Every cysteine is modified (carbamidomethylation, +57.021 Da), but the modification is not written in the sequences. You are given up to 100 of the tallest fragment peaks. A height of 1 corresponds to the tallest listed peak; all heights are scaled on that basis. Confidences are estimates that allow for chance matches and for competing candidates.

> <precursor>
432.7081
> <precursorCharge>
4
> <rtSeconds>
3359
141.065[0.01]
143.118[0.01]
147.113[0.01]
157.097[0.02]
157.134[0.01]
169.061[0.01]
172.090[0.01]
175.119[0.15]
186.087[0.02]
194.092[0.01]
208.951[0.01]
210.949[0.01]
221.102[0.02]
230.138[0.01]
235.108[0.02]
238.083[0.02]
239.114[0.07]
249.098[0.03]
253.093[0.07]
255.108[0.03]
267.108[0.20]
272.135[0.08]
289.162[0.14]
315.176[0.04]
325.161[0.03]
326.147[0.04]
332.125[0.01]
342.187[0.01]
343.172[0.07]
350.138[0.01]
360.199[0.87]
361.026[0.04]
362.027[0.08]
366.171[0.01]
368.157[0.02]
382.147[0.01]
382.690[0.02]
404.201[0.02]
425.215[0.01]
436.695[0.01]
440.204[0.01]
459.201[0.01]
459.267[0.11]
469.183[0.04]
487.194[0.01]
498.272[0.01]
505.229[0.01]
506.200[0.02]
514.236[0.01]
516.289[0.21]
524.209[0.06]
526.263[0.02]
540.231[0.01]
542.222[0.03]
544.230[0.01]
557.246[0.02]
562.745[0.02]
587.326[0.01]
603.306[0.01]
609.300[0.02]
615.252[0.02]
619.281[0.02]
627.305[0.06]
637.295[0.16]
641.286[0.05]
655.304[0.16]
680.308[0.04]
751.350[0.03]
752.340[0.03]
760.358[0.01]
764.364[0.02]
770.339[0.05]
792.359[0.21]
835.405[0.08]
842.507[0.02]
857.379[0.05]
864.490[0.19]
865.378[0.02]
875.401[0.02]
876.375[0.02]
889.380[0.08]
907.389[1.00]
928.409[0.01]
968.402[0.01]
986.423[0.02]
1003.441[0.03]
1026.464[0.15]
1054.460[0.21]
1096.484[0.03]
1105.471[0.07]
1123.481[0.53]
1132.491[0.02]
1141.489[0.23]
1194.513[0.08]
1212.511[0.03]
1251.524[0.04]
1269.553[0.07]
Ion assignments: 175.119 is y1 +R | 289.162 is y2 +N | 360.199 is y3 +A | 459.267 is y4 +V | 230.138 is y4++ | 516.289 is y5 +G | 587.326 is y6 +A | 425.215 is y12+++ | 267.108 is b2 +HE | 368.157 is b3 +T | 542.222 is b5 +SS | 655.304 is b6 +I | 792.359 is b7 +H | 907.389 is b8 +D | 1054.460 is b9 +F | 1141.489 is b10 +S | 1269.553 is b12 +AG | 272.135 is y2-NH3 | 342.187 is y3-H2O | 343.172 is y3-NH3 | 172.090 is y3-NH3++ | 249.098 is b2-H2O | 524.209 is b5-H2O | 637.295 is b6-H2O | 889.380 is b8-H2O | 1123.481 is b10-H2O | 1194.513 is b11-H2O | 239.114 is a2 | 627.305 is a6 | 764.364 is a7 | 1026.464 is a9 | 157.097 is GV internal | 186.087 is AN internal | 235.108 is FS internal | 253.093 is HD internal | 332.125 is DFS-H2O internal | 350.138 is DFS internal | 487.194 is HDFS internal
Best hit: HETSSIHDFSAGVANR
Estimated probability: 99%
Elemental formula: C72H110N24O26; Mass error: +0.6 ppm; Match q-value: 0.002; Measured neutral mass: 1726.803 Da

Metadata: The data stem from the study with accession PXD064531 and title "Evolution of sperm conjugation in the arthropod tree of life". Sample conditions: organism: Lepyronia quadrangularis; material: spermatostyles (pooled from several males); extract: SDS-PAGE gel slice, in-gel tryptic digest; fraction: gel slice 4. Proteolytic enzyme: trypsin. Measured on Orbitrap Fusion Lumos.